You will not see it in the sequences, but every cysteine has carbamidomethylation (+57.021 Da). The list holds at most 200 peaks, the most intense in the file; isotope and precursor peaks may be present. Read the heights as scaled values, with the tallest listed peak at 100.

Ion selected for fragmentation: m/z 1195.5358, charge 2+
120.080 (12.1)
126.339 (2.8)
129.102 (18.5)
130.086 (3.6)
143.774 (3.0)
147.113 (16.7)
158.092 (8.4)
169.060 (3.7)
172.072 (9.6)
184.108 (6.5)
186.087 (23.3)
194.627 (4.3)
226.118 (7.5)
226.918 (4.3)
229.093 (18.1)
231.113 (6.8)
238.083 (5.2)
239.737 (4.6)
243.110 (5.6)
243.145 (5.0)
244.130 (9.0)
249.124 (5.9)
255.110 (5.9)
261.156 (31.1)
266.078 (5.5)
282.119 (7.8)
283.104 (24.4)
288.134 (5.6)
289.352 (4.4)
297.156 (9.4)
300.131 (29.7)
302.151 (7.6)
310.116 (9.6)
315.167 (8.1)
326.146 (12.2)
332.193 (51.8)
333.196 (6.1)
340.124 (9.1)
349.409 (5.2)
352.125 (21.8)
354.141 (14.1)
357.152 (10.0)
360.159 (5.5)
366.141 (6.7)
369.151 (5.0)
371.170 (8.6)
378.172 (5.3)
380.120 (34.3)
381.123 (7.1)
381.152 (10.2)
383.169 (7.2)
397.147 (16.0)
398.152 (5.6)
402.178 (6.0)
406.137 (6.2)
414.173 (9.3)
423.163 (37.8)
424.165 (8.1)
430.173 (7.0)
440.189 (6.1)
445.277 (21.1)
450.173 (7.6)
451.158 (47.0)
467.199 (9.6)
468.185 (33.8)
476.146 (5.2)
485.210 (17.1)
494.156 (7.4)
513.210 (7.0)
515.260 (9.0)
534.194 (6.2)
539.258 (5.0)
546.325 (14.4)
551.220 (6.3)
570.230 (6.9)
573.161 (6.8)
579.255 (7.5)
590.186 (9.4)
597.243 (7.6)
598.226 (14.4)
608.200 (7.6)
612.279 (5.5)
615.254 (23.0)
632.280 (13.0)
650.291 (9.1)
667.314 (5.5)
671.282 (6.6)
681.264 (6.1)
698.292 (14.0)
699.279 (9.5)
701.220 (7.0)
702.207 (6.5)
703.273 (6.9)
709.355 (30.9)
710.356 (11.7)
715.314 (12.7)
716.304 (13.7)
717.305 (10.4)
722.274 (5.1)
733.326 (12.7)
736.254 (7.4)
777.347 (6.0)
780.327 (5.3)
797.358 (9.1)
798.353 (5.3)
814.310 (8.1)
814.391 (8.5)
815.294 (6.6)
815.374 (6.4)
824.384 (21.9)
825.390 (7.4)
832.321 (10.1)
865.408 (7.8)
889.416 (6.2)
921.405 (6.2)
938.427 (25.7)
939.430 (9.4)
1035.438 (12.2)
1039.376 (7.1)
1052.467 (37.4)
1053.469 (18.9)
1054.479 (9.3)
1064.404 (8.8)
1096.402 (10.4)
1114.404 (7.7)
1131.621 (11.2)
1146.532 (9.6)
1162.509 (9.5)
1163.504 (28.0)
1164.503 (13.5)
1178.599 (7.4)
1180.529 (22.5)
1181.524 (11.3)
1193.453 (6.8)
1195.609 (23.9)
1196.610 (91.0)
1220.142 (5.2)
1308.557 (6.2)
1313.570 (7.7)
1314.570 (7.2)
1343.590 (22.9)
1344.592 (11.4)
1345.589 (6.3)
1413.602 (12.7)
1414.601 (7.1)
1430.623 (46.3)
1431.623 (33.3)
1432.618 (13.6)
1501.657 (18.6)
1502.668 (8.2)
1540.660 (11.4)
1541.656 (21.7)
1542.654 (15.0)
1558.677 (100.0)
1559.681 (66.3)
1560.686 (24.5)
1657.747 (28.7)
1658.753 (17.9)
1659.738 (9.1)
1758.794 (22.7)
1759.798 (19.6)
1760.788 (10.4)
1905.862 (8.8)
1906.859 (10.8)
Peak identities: 120.08 imm F | 129.10 y1-H2O+ | 130.09 y1-NH3+ | 147.11 y1+ | 158.09 a2+ | 169.06 b2-NH3+ | 172.07 NG internal | 186.09 b2+ | 229.09 NN internal | 231.11 FT-H2O internal | 243.11 QN internal | 243.15 y2-H2O+ | 244.13 y2-NH3+ | 249.12 FT internal | 261.16 y2+ | 282.12 b3-H2O+ | 283.10 b3-NH3+ | 300.13 b3+ | 315.17 y3-NH3+ | 332.19 y3+ | 333.20 y3+ iso1 | 340.12 b4-NH3+ | 357.15 b4+ | 360.16 M(diox)TI-H2O internal | 378.17 M(diox)TI internal | 397.15 b5-NH3+ | 398.15 b5-NH3+ iso1 | 414.17 b5+ | 445.28 y4+ | 467.20 b6-H2O+ | 468.19 b6-NH3+ | 485.21 b6+ | 494.16 NDM(diox)T internal | 546.33 y5+ | 615.25 b7-NH3+ | 632.28 b7+ | 709.36 y6+ | 710.36 y6+ iso1 | 715.31 b8-H2O+ | 716.30 b8-NH3+ | 717.31 b8-NH3+ iso1 | 733.33 b8+ | 814.39 b9-H2O+ | 815.37 b9-NH3+ | 824.38 y7+ | 825.39 y7+ iso1 | 889.42 b10+ | 921.41 y8-NH3+ | 938.43 y8+ | 939.43 y8+ iso1 | 1035.44 y9-NH3+ | 1052.47 y9+ | 1053.47 y9+ iso1 | 1054.48 y9+ iso2 | 1162.51 y10-H2O+ | 1163.50 y10-NH3+ | 1164.50 y10-NH3+ iso1 | 1180.53 y10+ | 1181.52 y10+ iso1 | 1343.59 y11+ | 1344.59 y11+ iso1 | 1345.59 y11+ iso2 | 1413.60 y12-NH3+ | 1414.60 y12-NH3+ iso1 | 1430.62 y12+ | 1431.62 y12+ iso1 | 1432.62 y12+ iso2 | 1501.66 y13+ | 1502.67 y13+ iso1 | 1540.66 y14-H2O+ | 1541.66 y14-NH3+ | 1542.65 y14-NH3+ iso1 | 1558.68 y14+ | 1559.68 y14+ iso1 | 1560.69 y14+ iso2 | 1657.75 y15+ | 1658.75 y15+ iso1 | 1758.79 y16+ | 1759.80 y16+ iso1 | 1760.79 y16+ iso2 | 1905.86 y17+ | 1906.86 y17+ iso1
Candidate: NANGGAFTVGASYQNNDM(diox)TIANK (confidence 90%)
Elemental formula: C98H152N30O38S; Backbone bonds with an ion: 21 of 22; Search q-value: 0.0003

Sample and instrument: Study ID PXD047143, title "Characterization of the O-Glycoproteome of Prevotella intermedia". Organism(s): Prevotella intermedia ATCC 25611 = DSM 20706. Proteins were digested with trypsin. Acquisition was done on Orbitrap Fusion Lumos.